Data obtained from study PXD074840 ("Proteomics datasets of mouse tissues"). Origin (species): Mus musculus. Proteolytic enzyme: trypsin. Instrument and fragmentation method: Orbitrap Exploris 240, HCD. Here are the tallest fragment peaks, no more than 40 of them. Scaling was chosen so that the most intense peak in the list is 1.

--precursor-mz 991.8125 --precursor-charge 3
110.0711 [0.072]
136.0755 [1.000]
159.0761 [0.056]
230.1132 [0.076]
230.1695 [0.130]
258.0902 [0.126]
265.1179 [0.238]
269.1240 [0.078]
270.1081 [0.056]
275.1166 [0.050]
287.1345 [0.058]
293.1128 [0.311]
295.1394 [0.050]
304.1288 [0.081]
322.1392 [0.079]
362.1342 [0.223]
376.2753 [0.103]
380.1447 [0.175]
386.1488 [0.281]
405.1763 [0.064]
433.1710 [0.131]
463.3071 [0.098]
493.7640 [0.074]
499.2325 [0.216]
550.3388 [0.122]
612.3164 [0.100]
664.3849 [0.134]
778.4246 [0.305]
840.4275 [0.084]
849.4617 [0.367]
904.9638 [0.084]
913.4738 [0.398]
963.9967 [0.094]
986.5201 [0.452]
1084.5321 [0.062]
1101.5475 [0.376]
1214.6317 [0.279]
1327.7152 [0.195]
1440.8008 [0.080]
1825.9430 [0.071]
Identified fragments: 136.0755 is immonium Y, 986.5201 is y7, 913.4738 is y14 2+, 1101.5475 is y8, 849.4617 is y6, 293.1128 is b2, 778.4246 is y5, 386.1488 is int PC[Carbamidomethyl]Q, 1214.6317 is y9, 265.1179 is a2, 362.1342 is b3-H2O, 499.2325 is int PC[Carbamidomethyl]QL, 1327.7152 is y10, 380.1447 is b3, 664.3849 is y4, 433.1710 is b4-H2O, 230.1695 is whole tag, 258.0902 is int PC[Carbamidomethyl], 550.3388 is y3, 376.2753 is y1, 612.3164 is int PC[Carbamidomethyl]QLL, 463.3071 is y2, 963.9967 is y15 2+, 904.9638 is y14-NH3 2+, 304.1288 is int SAY-H2O, 1440.8008 is y11, 322.1392 is int SAY, 269.1240 is int GTQ-H2O, 230.1132 is int TQ, 493.7640 is y7 2+, 110.0711 is immonium H, 1825.9430 is y14, 287.1345 is int GTQ, 159.0761 is int SA
Rank 1: YESAYGTQFTPC[Carbamidomethyl]QLLLDHANNSSK[TMT6plex] [0.99]
Molecular formula: C127[13C]4H198N33[15N]O43S; Precursor mass error: -0.7 ppm; Matched intensity: 95%; Bonds covered: 15 of 23; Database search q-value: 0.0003; Precursor neutral mass: 2972.416 Da